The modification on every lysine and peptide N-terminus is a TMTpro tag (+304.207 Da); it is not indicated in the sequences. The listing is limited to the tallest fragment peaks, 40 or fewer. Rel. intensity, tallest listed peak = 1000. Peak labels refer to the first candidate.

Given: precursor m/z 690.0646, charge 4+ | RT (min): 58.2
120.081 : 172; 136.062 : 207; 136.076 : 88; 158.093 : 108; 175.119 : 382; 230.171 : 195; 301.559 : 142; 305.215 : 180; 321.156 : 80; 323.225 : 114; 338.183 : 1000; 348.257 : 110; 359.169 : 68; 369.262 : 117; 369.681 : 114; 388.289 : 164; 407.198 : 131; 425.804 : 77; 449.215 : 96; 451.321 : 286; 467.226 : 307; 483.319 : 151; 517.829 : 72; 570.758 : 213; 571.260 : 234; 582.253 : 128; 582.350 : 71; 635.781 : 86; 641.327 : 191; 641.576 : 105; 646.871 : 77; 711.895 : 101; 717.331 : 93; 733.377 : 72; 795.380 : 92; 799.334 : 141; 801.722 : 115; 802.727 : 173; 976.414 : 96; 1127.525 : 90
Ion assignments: {"120.081": "Imm-F", "136.076": "Imm-Y", "158.093": "y1-NH3", "175.119": "y1", "305.215": "tag ion", "321.156": "y2-NH3", "338.183": "y2", "369.262": "b1 2+", "369.681": "y5 2+", "425.804": "b2 2+", "449.215": "y3-H2O", "467.226": "y3", "483.319": "b3 2+", "517.829": "b4-H3PO4 2+", "570.758": "y9-H3PO4 2+", "571.260": "y9-H3PO4 2+ isotope", "582.253": "y4", "582.350": "b5-H3PO4 2+", "646.871": "b6-H3PO4 2+"}
Assignment: KLDS[Phospho]EEEFGS[Phospho]ERDEYR, probability 0.99
PTMs: phosphorylation on S4 and phosphorylation on S10; Intensity explained: 57%; Backbone bonds with an ion: 8 of 15; Source protein: Chromodomain helicase DNA binding protein 3 (Chd3, B1AR17); Protein positions: 122-137; Measured neutral mass: 2756.229 Da; Stretches of unproven order: S4-E11

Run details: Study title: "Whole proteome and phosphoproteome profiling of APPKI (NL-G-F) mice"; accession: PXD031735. Source species: Mus musculus. Brain proteome and phosphoproteome of APP knock-in (NL-G-F) mice were profiled with TMT labelling and compared with wild type controls to understand molecular changes in amyloid pathology. Experimental condition: material: brain. Digestion was done with trypsin. The spectra come from Q Exactive HF, and fragmentation was by HCD.